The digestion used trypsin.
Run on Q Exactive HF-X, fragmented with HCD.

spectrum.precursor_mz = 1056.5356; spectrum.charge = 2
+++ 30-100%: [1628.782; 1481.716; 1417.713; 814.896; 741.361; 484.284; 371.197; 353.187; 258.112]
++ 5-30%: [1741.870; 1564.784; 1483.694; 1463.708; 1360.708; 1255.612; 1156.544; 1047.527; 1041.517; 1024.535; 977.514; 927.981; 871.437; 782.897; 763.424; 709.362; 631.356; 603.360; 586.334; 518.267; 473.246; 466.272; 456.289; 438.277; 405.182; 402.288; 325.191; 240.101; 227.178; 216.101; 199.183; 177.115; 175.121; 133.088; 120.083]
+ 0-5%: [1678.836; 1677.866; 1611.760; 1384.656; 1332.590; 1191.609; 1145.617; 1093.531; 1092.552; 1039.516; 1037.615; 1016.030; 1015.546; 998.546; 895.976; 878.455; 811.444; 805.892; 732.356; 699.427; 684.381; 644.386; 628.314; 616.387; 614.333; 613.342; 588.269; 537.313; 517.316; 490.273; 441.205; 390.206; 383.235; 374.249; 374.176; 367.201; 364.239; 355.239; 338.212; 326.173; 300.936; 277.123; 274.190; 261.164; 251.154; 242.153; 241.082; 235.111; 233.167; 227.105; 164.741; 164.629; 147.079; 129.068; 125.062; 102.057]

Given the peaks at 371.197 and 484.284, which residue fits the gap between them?
A difference of 113.087 is observed; it matches leucine or isoleucine (L/I), residue mass 113.084.

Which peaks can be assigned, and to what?
mz,ion
175.121,y1
274.190,y2
402.288,y3
517.316,y4
616.387,y5
763.424,y6
878.455,y7
1041.517,y8
1156.544,y9
1255.612,y10
628.314,y10^2
1384.656,y11
1481.716,y12
741.361,y12^2
1628.782,y13
814.896,y13^2
1741.870,y14
871.437,y14^2
927.981,y15^2
258.112,b2
371.197,b3
484.284,b4
631.356,b5
699.427,y6-64
977.514,y8-64
1092.552,y9-64
1191.609,y10-64
1417.713,y12-64
1463.708,y12-18
709.362,y12-64^2
732.356,y12-18^2
1564.784,y13-64
1611.760,y13-17
782.897,y13-64^2
805.892,y13-18^2
1677.866,y14-64
240.101,b2-18
241.082,b2-17
353.187,b3-18
466.272,b4-18
613.342,b5-18
102.057,a1
456.289,a4
603.360,a5
1024.535,prec-64^2
1047.527,prec-18^2
199.183,internal-LI-28
227.105,internal-PE
227.178,internal-LI
233.167,internal-IF-28
242.153,internal-QL
261.164,internal-IF
326.173,internal-PEV
355.239,internal-QLI
374.176,internal-FPE
374.249,internal-LIF
441.205,internal-PEVD
473.246,internal-FPEV
120.083,imm F

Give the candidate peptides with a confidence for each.
EQLIFPEVDYDM(ox)VDKVR
Estimated probability: 0.99
Next best: -

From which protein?
Large ribosomal subunit protein uL5 (rplE, A0A2R7ZU81, Carnobacterium divergens), residues 134 to 150.

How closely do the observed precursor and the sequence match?
+15.2 ppm, based on a calculated m/z of 1056.5195.